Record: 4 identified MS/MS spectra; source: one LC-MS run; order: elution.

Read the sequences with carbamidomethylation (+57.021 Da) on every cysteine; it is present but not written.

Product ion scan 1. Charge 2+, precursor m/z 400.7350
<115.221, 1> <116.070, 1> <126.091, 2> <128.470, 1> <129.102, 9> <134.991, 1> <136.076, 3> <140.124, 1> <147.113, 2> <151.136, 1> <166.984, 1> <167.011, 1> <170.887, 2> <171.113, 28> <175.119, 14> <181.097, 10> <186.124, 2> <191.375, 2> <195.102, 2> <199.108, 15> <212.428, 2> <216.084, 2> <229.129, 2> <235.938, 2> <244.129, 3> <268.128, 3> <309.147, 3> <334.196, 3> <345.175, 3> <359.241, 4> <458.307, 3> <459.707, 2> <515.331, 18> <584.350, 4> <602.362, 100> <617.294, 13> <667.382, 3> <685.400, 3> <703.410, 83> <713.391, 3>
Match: PTSGVIAR
Conf.: 99%
Monoisotopic mass: 799.4552 Da; Bonds covered: 6 of 7; From protein: Thyroid peroxidase (TPO, P07202); Location: 82-89
Fragment assignments: {"175.119": "y1", "359.241": "y3", "458.307": "y4", "515.331": "y5", "602.362": "y6", "703.410": "y7", "199.108": "b2", "229.129": "y2-NH3", "584.350": "y6-H2O", "685.400": "y7-H2O", "181.097": "b2-H2O", "268.128": "b3-H2O", "171.113": "a2", "244.129": "int SGV", "345.175": "int TSGV"}

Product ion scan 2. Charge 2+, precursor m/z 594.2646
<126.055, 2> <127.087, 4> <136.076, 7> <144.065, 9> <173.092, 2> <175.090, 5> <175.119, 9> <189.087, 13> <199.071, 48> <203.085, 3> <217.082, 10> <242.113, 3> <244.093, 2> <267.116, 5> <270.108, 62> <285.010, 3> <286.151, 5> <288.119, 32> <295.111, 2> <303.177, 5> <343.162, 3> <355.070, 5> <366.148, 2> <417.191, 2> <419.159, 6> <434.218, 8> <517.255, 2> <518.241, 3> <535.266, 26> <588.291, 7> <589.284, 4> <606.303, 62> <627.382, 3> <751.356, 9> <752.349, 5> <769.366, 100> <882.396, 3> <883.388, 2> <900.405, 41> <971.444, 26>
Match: DTAMYATMQR
Conf.: 99%
Monoisotopic mass: 1186.5111 Da; Bonds covered: 8 of 9; From protein: Thyroid peroxidase (TPO, P07202); Location: 51-60
Fragment assignments: {"175.119": "y1", "303.177": "y2", "434.218": "y3", "535.266": "y4", "606.303": "y5", "769.366": "y6", "900.405": "y7", "971.444": "y8", "217.082": "b2", "288.119": "b3", "419.159": "b4", "286.151": "y2-NH3", "417.191": "y3-NH3", "517.255": "y4-H2O", "518.241": "y4-NH3", "588.291": "y5-H2O", "751.356": "y6-H2O", "882.396": "y7-H2O", "199.071": "b2-H2O", "270.108": "b3-H2O", "189.087": "a2", "173.092": "int TA", "175.090": "int AM-CO", "203.085": "int AM", "267.116": "int MY-CO", "295.111": "int MY", "366.148": "int AMY", "136.076": "immonium Y"}

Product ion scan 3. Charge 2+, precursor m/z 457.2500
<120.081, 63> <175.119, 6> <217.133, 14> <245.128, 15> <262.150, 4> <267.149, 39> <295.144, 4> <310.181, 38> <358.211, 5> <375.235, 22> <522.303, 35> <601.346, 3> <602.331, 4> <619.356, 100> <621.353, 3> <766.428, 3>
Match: FFPFISR
Conf.: 99%
Monoisotopic mass: 912.4858 Da; Bonds covered: 6 of 6; From protein: Thyroid peroxidase (TPO, P07202); Location: 19-25
Fragment assignments: {"175.119": "y1", "262.150": "y2", "375.235": "y3", "522.303": "y4", "619.356": "y5", "310.181": "y5++", "766.428": "y6", "295.144": "b2", "245.128": "y2-NH3", "358.211": "y3-NH3", "601.346": "y5-H2O", "602.331": "y5-NH3", "267.149": "a2", "120.081": "immonium F"}

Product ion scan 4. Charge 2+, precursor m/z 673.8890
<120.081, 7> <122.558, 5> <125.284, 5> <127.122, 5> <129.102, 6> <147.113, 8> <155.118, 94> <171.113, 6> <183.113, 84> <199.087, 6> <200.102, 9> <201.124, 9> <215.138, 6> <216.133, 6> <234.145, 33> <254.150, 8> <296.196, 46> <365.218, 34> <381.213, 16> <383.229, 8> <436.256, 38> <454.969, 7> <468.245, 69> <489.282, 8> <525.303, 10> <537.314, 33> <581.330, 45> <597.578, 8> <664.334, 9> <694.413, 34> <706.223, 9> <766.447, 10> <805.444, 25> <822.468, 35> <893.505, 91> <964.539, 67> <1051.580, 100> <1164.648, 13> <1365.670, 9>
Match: (+43.01)-ILSPAQLLSFSK
Conf.: 98%
Monoisotopic mass: 1345.7606 Da; Bonds covered: 8 of 11; From protein: Thyroid peroxidase (TPO, P07202); Location: 67-78
Fragment assignments: {"147.113": "y1", "234.145": "y2", "381.213": "y3", "468.245": "y4", "581.330": "y5", "694.413": "y6", "822.468": "y7", "893.505": "y8", "525.303": "b5", "766.447": "b7", "216.133": "y2-H2O", "805.444": "y7-NH3", "436.256": "b4-H2O", "129.102": "a1", "183.113": "int LS-H2O", "200.102": "int AQ", "201.124": "int LS", "120.081": "immonium F"}

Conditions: The origin of the sample is Homo sapiens. Fragmentation | HCD.